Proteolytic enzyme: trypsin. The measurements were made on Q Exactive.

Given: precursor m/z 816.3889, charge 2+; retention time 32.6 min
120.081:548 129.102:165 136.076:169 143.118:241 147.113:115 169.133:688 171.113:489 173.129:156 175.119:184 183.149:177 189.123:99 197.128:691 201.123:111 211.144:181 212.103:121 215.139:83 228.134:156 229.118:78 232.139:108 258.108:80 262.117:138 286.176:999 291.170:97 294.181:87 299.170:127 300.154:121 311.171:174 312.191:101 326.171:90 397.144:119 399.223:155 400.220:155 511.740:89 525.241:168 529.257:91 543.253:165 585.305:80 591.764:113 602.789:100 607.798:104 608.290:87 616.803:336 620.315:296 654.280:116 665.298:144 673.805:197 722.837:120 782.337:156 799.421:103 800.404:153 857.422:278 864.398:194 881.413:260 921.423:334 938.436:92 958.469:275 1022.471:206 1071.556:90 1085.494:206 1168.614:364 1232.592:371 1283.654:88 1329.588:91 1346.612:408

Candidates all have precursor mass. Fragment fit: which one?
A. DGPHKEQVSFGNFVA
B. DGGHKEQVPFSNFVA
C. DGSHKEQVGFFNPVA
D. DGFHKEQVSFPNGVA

DGSHKEQVGFFNPVA, option C.

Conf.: 90%
Fragment assignments: 120.081 -> F immonium, 171.113 -> y2-H2O+, 189.123 -> y2+, 286.176 -> y3+, 311.171 -> int(NPV), 397.144 -> b4+, 400.220 -> y4+, 525.241 -> b5+, 543.253 -> b10++, 654.280 -> b6+, 665.298 -> b12-NH3++, 673.805 -> b12++, 782.337 -> b7+, 864.398 -> b8-NH3+, 881.413 -> b8+, 921.423 -> b9-NH3+, 938.436 -> b9+, 1085.494 -> b10+, 1232.592 -> b11+, 1329.588 -> b12-NH3+, 1346.612 -> b12+